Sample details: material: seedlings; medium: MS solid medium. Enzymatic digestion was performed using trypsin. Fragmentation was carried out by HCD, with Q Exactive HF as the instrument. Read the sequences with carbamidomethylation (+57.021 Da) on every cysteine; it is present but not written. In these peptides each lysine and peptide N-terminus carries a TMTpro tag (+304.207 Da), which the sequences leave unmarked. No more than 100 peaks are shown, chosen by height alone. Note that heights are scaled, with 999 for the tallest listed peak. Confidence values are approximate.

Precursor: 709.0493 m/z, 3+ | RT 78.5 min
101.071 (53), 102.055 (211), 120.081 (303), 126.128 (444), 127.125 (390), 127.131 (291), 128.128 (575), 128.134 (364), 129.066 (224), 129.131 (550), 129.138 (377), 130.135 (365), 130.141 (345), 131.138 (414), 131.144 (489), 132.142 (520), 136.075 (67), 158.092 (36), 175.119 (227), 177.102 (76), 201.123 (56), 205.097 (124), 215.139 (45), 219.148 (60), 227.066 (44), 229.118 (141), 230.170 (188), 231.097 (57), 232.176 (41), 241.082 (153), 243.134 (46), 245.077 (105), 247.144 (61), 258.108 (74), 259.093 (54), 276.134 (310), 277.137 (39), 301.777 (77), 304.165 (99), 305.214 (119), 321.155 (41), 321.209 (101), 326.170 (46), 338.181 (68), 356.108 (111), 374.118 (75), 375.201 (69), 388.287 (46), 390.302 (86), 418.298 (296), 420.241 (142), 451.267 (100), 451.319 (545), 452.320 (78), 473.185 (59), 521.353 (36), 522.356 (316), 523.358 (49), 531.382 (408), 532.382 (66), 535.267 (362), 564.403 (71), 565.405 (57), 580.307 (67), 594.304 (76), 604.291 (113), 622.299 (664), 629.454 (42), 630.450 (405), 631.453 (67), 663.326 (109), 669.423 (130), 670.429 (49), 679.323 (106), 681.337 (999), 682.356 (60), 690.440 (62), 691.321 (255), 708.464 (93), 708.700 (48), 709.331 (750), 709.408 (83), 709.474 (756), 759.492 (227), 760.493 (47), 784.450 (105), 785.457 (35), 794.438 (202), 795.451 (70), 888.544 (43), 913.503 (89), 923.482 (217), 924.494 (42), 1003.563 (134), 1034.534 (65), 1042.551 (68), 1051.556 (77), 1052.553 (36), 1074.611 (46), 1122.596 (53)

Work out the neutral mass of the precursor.
Using (m/z − 1.00728) × 3, the mass is 2124.126 Da.

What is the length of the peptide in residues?
Residues: 15.

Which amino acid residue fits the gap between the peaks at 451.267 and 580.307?
Observed difference: 129.040. Matching residue: glutamate (E). Residue mass: 129.043.

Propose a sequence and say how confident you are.
1. ILVEEDAQELTELYR, 0.99

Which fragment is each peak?
Imm-Q at 101.071 | Imm-E at 102.055 | reporter ion at 126.128 | reporter ion at 127.125 | reporter ion at 127.131 | reporter ion at 128.128 | reporter ion at 128.134 | reporter ion at 129.131 | reporter ion at 129.138 | reporter ion at 130.135 | reporter ion at 130.141 | reporter ion at 131.138 | reporter ion at 131.144 | reporter ion at 132.142 | Imm-Y at 136.075 | y1-17 at 158.092 | y1 at 175.119 | tag ion at 305.214 | y2-17 at 321.155 | y2 at 338.181 | internal EED-18 at 356.108 | internal EED at 374.118 | a1 at 390.302 | b1 at 418.298 | y3 at 451.267 | internal VEED at 473.185 | b2 at 531.382 | b2 13C at 532.382 | y4 at 580.307 | b3 at 630.450 | b3 13C at 631.453 | b4 at 759.492 | b4 13C at 760.493 | y6 at 794.438 | b5 at 888.544 | y7 at 923.482 | b6 at 1003.563 | y8 at 1051.556 | y8 13C at 1052.553 | b7 at 1074.611